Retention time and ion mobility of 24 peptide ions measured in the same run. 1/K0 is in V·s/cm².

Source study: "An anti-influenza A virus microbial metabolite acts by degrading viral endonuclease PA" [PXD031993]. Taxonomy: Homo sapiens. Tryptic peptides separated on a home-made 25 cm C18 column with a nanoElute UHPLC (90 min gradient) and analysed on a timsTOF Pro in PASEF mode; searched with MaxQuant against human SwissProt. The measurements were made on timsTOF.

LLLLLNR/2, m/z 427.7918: 57.2 min, 1/K0 0.807
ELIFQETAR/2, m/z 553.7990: 38.5 min, 1/K0 0.887
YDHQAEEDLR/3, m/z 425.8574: 8.8 min, 1/K0 0.756
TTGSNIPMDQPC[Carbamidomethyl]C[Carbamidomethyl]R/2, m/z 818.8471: 20.6 min, 1/K0 1.034
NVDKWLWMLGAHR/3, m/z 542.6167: 61.8 min, 1/K0 0.820
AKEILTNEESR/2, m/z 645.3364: 9.2 min, 1/K0 0.948
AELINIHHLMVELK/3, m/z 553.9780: 58.9 min, 1/K0 0.866
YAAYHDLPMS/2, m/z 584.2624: 35.3 min, 1/K0 0.902
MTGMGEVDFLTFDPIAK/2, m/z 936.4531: 82.8 min, 1/K0 1.159
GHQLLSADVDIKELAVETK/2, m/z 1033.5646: 51.3 min, 1/K0 1.326
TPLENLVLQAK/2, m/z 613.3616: 54.1 min, 1/K0 0.950
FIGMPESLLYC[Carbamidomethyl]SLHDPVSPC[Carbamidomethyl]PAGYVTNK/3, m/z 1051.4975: 78.3 min, 1/K0 1.094
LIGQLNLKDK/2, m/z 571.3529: 27.9 min, 1/K0 0.948
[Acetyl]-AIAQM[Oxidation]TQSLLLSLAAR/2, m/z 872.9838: 60.1 min, 1/K0 1.176
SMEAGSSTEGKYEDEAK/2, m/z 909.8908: 9.5 min, 1/K0 1.153
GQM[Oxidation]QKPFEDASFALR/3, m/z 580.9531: 39.9 min, 1/K0 0.882
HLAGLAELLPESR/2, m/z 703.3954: 55.0 min, 1/K0 1.015
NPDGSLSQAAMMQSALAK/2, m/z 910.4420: 48.6 min, 1/K0 1.135
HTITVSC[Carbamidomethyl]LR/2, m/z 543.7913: 18.0 min, 1/K0 0.887
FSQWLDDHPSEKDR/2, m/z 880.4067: 23.4 min, 1/K0 1.109
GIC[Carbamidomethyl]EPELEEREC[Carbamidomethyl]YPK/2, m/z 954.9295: 28.9 min, 1/K0 1.157
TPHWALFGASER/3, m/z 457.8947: 45.4 min, 1/K0 0.772
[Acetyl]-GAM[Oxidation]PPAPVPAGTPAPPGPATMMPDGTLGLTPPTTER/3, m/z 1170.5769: 70.5 min, 1/K0 1.102
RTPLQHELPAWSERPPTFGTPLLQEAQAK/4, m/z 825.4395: 58.5 min, 1/K0 0.917